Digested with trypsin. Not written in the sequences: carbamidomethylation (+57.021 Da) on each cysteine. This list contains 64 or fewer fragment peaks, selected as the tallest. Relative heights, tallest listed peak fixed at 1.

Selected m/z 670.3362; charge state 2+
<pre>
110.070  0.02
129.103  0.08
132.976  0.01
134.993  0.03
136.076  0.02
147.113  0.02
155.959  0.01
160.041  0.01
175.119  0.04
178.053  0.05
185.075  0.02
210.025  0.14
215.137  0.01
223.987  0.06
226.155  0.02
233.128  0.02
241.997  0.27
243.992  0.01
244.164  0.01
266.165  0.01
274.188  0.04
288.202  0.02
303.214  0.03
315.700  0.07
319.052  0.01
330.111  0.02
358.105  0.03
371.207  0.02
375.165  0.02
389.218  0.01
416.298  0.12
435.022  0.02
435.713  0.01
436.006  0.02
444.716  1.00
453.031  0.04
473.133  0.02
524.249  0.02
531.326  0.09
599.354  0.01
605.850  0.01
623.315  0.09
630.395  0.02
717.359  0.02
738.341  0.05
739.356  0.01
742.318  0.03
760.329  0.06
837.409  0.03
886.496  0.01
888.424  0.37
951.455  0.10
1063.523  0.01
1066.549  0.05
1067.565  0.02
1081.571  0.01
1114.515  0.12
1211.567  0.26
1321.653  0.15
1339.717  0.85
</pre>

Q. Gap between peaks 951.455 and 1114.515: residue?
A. The two peaks differ by 163.060; this matches tyrosine (Y), residue mass 163.063.

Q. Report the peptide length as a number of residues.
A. Length: 11 residues.

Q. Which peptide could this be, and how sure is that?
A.
- KPYNVDVGYER (0.99)

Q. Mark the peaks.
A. imm(Y) = 136.076 | y1 = 175.119 | b2 = 226.155 | b3-18 = 371.207 | b3 = 389.218 | y4 = 524.249 | y5 = 623.315 | b6 = 717.359 | y6 = 738.341 | y7 = 837.409 | y8 = 951.455 | y9 = 1114.515 | y10 = 1211.567

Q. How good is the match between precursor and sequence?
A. Using the theoretical m/z of 670.3357, one obtains an error of +0.8 ppm.

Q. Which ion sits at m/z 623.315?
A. It is y5 at m/z 623.315: the last 5 residues (VGYER), charge 1+.

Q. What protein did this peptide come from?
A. Actinrelated protein 3, putative (ACA1_396540, L8HDK5), residues 274 to 284.

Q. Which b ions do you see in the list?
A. b2, b3 and b6.